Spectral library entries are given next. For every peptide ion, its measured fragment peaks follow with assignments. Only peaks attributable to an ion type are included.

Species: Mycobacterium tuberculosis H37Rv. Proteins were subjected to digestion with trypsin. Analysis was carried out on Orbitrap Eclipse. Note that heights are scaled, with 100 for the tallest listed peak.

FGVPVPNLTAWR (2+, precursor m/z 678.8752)
- [120.081, 6.6] (F immonium)
- [175.119, 17.2] (y1)
- [205.097, 13.9] (b2)
- [401.219, 8.7] (b4)
- [429.236, 43.3] (y7^2)
- [533.284, 6.2] (y4)
- [760.413, 6.8] (y6)
- [857.464, 100.0] (y7)
- [956.529, 6.8] (y8)
- [1053.585, 69.2] (y9)
Confidence: confident

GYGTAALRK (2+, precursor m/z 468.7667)
- [136.076, 38.2] (Y immonium)
- [193.097, 97.6] (a2)
- [221.093, 12.6] (b2)
- [278.114, 8.9] (b3)
- [349.720, 16.2] (y7-H2O^2)
- [358.725, 16.7] (y7^2)
- [416.299, 8.1] (y3)
- [440.258, 7.9] (y8^2)
- [459.762, 6.4] (prec-H2O^2)
- [487.337, 26.7] (y4)
- [558.373, 41.0] (y5)
- [659.423, 18.6] (y6)
- [698.430, 13.6] (y7-H2O)
- [699.422, 7.5] (y7-NH3)
- [716.443, 100.0] (y7)
Confidence: confident

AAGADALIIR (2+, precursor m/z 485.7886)
- [115.087, 16.0] (a2)
- [143.082, 7.9] (b2)
- [175.119, 42.1] (y1)
- [200.103, 9.8] (b3)
- [288.204, 10.6] (y2)
- [401.288, 9.8] (y3)
- [514.372, 11.0] (y4)
- [585.410, 22.4] (y5)
- [700.437, 100.0] (y6)
- [828.495, 40.1] (y8)
Confidence: confident